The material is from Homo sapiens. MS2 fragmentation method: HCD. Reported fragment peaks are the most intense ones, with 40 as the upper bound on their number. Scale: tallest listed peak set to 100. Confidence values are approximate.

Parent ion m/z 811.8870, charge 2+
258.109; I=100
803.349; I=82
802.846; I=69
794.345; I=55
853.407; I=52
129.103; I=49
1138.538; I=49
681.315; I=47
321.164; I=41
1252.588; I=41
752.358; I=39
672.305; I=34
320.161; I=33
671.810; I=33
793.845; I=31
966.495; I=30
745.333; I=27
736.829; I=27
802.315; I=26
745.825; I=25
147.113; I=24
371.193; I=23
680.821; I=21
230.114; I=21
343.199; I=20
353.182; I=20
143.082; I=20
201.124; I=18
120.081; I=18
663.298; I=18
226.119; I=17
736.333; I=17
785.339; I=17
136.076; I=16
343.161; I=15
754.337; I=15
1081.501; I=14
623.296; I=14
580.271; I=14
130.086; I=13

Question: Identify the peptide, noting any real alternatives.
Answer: AADLNGDLTATREEF, probability 99%

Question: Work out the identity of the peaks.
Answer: y4 at 580.271, y5 at 681.315, y6 at 752.358, y7 at 853.407, y8 at 966.495, y10 at 1138.538, y11 at 1252.588, b2 at 143.082, b3 at 258.109, b4 at 371.193, b4-H2O at 353.182, a3 at 230.114, a4 at 343.199, DLN internal at 343.161, F immonium at 120.081

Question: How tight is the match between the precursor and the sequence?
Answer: m/z calculated: 811.8865. Resulting error: +0.7 ppm.

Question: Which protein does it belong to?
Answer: Reticulocalbin-1 (RCN1, Q15293), residues 177 to 191.